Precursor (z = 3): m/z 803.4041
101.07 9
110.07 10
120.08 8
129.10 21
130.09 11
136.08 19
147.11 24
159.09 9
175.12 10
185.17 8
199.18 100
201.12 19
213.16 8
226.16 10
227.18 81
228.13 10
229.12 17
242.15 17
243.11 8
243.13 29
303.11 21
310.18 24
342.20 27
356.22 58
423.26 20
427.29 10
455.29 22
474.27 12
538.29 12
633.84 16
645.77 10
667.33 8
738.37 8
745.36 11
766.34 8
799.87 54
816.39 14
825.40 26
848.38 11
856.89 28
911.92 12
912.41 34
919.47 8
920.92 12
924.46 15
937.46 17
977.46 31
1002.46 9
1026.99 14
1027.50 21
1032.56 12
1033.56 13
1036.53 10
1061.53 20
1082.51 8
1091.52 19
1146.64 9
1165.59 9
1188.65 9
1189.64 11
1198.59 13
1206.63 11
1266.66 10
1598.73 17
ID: ILEVLQNPEC(pam)HHVSAEDLYK
Estimated confidence: near certain
Precursor mass error: +2.6 ppm; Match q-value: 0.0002; Observed mass: 2407.190 Da
Peaks accounted for:
147.11	y1
310.18	y2
423.26	y3
538.29	y4
667.33	y5
738.37	y6
825.40	y7
924.46	y8
1061.53	y9
1198.59	y10
1598.73	y13
799.87	y13 2+
856.89	y14 2+
920.92	y15 2+
977.46	y16 2+
1026.99	y17 2+
1091.52	y18 2+
227.18	b2
356.22	b3
455.29	b4
129.10	y1-H2O
130.09	y1-NH3
848.38	y14-NH3 2+
911.92	y15-H2O 2+
912.41	y15-NH3 2+
1082.51	y18-H2O 2+
199.18	a2
427.29	a4
185.17	internal-VL-CO
201.12	internal-EV-CO
213.16	internal-VL
229.12	internal-EV
242.15	internal-LQ
243.11	internal-QN
243.13	internal-LE
342.20	internal-LEV
101.07	imm(Q)
110.07	imm(H)
136.08	imm(Y)
1027.50	y17 2+ 13C

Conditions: Enzymatic digestion was performed using trypsin. The instrument used was Q Exactive.